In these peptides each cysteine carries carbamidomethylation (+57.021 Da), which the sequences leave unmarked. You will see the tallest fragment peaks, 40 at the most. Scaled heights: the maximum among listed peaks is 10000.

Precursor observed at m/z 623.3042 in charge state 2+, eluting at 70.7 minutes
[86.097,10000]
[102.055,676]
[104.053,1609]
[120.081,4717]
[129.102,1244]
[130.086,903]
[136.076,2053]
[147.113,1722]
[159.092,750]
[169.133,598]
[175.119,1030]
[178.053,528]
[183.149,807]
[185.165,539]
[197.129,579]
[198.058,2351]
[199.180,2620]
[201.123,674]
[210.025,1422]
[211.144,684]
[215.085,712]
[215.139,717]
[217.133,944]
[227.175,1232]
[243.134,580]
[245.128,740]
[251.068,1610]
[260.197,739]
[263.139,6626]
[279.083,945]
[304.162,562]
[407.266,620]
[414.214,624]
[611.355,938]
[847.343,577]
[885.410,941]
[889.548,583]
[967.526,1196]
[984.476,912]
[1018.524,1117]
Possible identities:
1. M(ox)MENIGFFLK (65%)
2. MM(ox)ENIGFFLK (35%)
Protein: Transgelin (PLOB_00000053, A0ABN8MNQ7) | Residues: 84-93 | Protein's organism: Porites lobata
Assigned peaks for the leading candidate: 86.097 (immonium L/I); 102.055 (immonium E); 104.053 (immonium M); 120.081 (immonium F); 129.102 (y1-H2O+); 130.086 (y1-NH3+); 147.113 (y1+); 215.085 (b2-CH4SO+); 260.197 (y2+); 279.083 (b2+); 407.266 (y3+); 611.355 (y5+); 967.526 (y8+)

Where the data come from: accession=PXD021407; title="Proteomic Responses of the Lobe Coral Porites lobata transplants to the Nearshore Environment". Sample origin: Porites lobata. Sample details: material: coral fragment; extract: host S9 post-mitochondrial protein fraction, tryptic digest. Cleaved with trypsin. The peptide ions were fragmented by HCD; the mass spectrometer was Q Exactive.